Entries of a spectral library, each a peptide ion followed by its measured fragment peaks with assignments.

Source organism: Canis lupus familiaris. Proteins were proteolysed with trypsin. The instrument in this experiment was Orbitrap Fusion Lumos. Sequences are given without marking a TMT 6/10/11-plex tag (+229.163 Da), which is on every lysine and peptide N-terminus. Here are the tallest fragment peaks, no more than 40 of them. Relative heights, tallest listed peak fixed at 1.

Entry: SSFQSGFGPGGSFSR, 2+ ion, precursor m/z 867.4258
120.081 : 0.18 [imm. F]
175.118 : 0.39 [y1]
230.170 : 1.00 [cleaved tag]
245.123 : 0.14 [y2-17]
289.207 : 0.26 [a1]
317.202 : 0.34 [b1]
376.240 : 0.19 [a2]
376.276 : 0.13
404.234 : 0.58 [b2]
523.308 : 0.38 [a3]
551.303 : 0.47 [b3]
651.364 : 0.19 [a4]
679.361 : 0.36 [b4]
707.346 : 0.26 [y7]
747.345 : 0.25 [y8-17]
764.368 : 0.40 [y8]
766.395 : 0.23 [b5]
823.415 : 0.47 [b6]
835.447 : 0.16
849.419 : 0.13
852.422 : 0.13
911.436 : 0.13 [y9]
942.489 : 0.51 [a7]
968.460 : 0.45 [y10]
970.482 : 0.52 [b7]
1027.504 : 0.48 [b8]
1037.478 : 0.15 [y11-18]
1055.492 : 0.70 [y11]
1166.513 : 0.13 [y12-17]
1183.552 : 0.33 [y12]
1330.620 : 0.33 [y13]
1417.651 : 0.40 [y14]
1504.684 : 0.47
1558.711 : 0.13
1561.711 : 0.29
1575.711 : 0.24
1576.715 : 0.49
1578.730 : 0.99
1579.945 : 0.17
1715.842 : 0.55
ID confidence: 99%

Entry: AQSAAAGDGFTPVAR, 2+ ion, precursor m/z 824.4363
147.972 : 1.00
169.134 : 0.08
175.119 : 0.16 [y1]
194.600 : 0.07
230.170 : 0.46 [cleaved tag]
273.213 : 0.15 [a1]
301.207 : 0.16 [b1]
327.994 : 0.08
329.239 : 0.16
425.250 : 0.12 [y4-17]
429.267 : 0.15 [b2]
442.322 : 0.25
516.302 : 0.09 [b3]
541.392 : 0.20
584.433 : 0.10
587.336 : 0.15 [b4]
626.226 : 0.08
646.334 : 0.08
653.668 : 0.10
658.372 : 0.23 [b5]
729.410 : 0.12 [b6]
747.346 : 0.10
747.415 : 0.66 [y7]
758.046 : 0.07
803.411 : 0.12
815.919 : 0.11 [precursor-17^2]
901.461 : 0.20 [b8]
958.483 : 0.08 [b9]
1016.522 : 0.15
1105.551 : 0.11 [b10]
1124.857 : 0.07
1132.579 : 0.10 [y12]
1162.576 : 0.12
1206.593 : 0.13 [b11]
1219.615 : 0.12 [y13]
1321.791 : 0.08
1357.630 : 0.09
1418.694 : 0.13
1490.735 : 0.08
1492.744 : 0.21
ID confidence: 99%